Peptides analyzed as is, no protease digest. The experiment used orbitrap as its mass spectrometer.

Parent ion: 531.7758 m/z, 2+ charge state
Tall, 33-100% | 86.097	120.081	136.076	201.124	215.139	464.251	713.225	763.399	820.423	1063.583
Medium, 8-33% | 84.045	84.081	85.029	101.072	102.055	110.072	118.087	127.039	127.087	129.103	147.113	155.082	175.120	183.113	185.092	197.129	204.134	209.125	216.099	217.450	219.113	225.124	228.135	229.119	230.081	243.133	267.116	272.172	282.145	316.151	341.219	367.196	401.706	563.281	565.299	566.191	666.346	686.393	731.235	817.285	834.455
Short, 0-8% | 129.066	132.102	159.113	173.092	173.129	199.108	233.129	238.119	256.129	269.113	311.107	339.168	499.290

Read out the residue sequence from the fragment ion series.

Precursor m/z = 531.7758, charge = 2+, neutral mass = 1061.537 Da.

Here is the y series, read from the C-terminus and starting from water plus a proton (19.018):
y1 147.113: +128.095 = K
y2 204.134: +57.021 = G
y3 367.196: +163.062 = Y
y4 464.251: +97.055 = P
y5 565.299: +101.048 = T
y6 666.346: +101.047 = T
y7 763.399: +97.053 = P
y8 820.423: +57.024 = G
Last y ion to MH+: 242.12 = maybe E + L/I, or K + N, or N + Q; order not shown

So far the sequence reads {242.12}GPTTPYGK, with masses in place of the unread parts.

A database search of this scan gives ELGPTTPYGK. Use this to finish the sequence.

242.12 = EL (calculated 242.127)
Total: 1061.539 Da calculated, 1061.537 Da from the precursor.

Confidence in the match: very high
Explained peaks:
mz,ion
147.113,y1+
204.134,y2+
367.196,y3+
464.251,y4+
565.299,y5+
666.346,y6+
763.399,y7+
820.423,y8+
243.133,b2+
129.103,y1-H2O+
401.706,y8-H2O++
225.124,b2-H2O+
282.145,b3-H2O+
102.055,a1+
215.139,a2+
127.087,GP-CO internal
155.082,GP internal
199.108,PT internal
238.119,GPT-H2O internal
256.129,GPT internal
84.045,E-H2O immonium
84.081,K-NH3 immonium
86.097,L/I immonium
136.076,Y immonium